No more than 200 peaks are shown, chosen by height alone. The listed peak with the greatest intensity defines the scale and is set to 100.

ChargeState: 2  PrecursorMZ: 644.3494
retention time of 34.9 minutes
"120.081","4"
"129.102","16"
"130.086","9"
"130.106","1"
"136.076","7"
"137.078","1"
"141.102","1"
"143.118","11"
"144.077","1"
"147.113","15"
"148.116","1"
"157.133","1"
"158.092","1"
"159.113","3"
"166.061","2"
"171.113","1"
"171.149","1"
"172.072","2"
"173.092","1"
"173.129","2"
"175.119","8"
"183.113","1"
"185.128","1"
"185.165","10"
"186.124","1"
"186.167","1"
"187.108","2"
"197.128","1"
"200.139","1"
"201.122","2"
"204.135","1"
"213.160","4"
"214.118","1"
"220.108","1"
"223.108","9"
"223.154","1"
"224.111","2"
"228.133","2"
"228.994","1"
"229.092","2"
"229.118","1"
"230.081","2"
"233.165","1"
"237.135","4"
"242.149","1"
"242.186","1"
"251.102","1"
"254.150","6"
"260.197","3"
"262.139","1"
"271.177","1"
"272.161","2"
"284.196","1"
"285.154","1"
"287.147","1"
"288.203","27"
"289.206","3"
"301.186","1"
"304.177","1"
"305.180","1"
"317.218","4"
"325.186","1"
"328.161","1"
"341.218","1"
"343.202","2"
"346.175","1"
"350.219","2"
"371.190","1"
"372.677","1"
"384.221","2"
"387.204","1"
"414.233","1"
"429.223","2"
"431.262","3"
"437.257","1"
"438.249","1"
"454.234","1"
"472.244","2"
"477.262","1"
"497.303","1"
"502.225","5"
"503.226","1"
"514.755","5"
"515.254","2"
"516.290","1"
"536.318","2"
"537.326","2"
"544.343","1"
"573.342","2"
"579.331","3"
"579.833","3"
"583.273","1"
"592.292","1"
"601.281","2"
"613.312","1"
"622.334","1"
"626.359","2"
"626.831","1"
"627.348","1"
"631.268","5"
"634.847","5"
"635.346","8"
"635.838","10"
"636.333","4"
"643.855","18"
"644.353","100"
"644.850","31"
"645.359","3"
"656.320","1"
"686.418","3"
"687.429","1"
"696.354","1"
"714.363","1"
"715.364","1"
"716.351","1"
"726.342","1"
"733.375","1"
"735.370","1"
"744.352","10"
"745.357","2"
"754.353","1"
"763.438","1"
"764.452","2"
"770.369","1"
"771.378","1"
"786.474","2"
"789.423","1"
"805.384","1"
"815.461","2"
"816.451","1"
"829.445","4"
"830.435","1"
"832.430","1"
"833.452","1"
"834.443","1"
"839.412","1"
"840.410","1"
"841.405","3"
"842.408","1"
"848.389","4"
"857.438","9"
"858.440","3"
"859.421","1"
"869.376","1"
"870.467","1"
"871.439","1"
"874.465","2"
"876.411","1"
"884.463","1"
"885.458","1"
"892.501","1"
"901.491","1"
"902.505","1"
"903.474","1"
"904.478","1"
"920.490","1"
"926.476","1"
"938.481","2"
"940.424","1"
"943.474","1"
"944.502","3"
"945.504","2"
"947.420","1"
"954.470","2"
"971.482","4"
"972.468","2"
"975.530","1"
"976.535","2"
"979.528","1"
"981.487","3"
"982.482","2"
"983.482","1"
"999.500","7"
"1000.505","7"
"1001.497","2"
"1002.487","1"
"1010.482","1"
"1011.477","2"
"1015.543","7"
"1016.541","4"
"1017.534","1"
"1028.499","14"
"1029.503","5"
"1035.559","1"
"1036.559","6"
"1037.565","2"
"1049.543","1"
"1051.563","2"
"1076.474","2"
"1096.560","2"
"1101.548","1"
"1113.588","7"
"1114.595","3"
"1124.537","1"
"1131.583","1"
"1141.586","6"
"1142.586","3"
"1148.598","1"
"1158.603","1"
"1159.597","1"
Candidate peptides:
1) RTEDELLNGLK 99%
Elemental formula: C54H94N16O20; Matched intensity: 49%; Backbone bonds with an ion: 9 of 10; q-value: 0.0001; Observed mass: 1286.684 Da; Order taken from the database: T2-E3
What each peak is: y1-H2O (129.102), y1-NH3 (130.086), y1-H2O M+1 (130.106), y1 (147.113), y1 M+1 (148.116), y2-H2O (242.186), y2 (260.197), internal LNG (285.154), y3 (317.218), internal LLN (341.218), b6 2+ (372.677), b3 (387.204), y4-NH3 (414.233), b7 2+ (429.223), y4 (431.262), b4 (502.225), b4 M+1 (503.226), b9 2+ (514.755), b9 2+ M+1 (515.254), y5 (544.343), b5 (631.268), precursor-H2O 2+ (635.346), precursor-NH3 2+ (635.838), precursor-NH3 2+ M+1 (636.333), precursor 2+ (644.353), precursor 2+ M+1 (644.850), b6-H2O (726.342), b6 (744.352), b6 M+1 (745.357), y7 (786.474), a7 (829.445), b7-NH3 (840.410), b7 (857.438), b7 M+1 (858.440), y8 (901.491), b8 (971.482), a9 (1000.505), b9-H2O (1010.482), b9-NH3 (1011.477), b9 (1028.499), b9 M+1 (1029.503), y10-H2O (1113.588), y10-H2O M+1 (1114.595), y10 (1131.583), b10 (1141.586), b10 M+1 (1142.586)

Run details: The sample: organism: Metallosphaera javensis; material: whole cells; treatment: none (host monoculture). Peptides were generated by digestion with trypsin. Which instrument and fragmentation? Orbitrap Exploris 480 and HCD.